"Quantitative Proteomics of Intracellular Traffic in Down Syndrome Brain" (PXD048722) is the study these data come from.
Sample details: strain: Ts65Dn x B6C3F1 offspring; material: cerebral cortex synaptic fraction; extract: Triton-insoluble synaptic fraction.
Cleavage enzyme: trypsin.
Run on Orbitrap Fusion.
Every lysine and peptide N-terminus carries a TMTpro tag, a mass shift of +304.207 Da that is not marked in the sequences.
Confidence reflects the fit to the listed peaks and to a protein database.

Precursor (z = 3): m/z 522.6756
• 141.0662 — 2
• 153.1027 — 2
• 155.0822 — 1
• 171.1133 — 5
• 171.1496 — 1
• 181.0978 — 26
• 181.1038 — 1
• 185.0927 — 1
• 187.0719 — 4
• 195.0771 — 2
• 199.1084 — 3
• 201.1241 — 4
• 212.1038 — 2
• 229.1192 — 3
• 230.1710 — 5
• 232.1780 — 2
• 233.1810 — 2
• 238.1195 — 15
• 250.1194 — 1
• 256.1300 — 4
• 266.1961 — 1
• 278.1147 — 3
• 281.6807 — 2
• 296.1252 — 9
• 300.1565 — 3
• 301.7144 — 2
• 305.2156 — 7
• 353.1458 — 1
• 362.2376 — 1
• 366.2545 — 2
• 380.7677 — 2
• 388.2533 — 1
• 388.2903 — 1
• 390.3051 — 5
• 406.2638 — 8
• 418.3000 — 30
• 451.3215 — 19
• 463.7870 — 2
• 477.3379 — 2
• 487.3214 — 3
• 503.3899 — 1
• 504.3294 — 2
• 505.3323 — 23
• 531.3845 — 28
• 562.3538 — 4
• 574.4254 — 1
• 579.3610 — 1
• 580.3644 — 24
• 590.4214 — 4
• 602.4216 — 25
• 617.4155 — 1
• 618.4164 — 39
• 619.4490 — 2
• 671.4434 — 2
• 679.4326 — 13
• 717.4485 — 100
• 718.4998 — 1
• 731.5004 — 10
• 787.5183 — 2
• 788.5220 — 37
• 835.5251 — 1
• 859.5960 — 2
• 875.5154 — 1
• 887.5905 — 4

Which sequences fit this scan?
TVLLGVVEK
Conf.: 0.99

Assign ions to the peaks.
451.3215 → y1+ +K
580.3644 → y2+ +E
679.4326 → y3+ +V
835.5251 → y5+ +GV
406.2638 → b1+ +T
505.3323 → b2+ +V
618.4164 → b3+ +L
731.5004 → b4+ +L
788.5220 → b5+ +G
887.5905 → b6+ +V
562.3538 → y2-H2O+
281.6807 → y2-H2O++
487.3214 → b2-H2O+
477.3379 → a2+
590.4214 → a3+
859.5960 → a6+
305.2156 → whole tag

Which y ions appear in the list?
y1, y2, y3 and y5.

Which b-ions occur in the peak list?
b1, b2, b3, b4, b5 and b6.

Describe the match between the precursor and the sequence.
Compared with the calculated m/z (522.6756), the error amounts to 0.0 ppm.

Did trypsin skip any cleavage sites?
None present.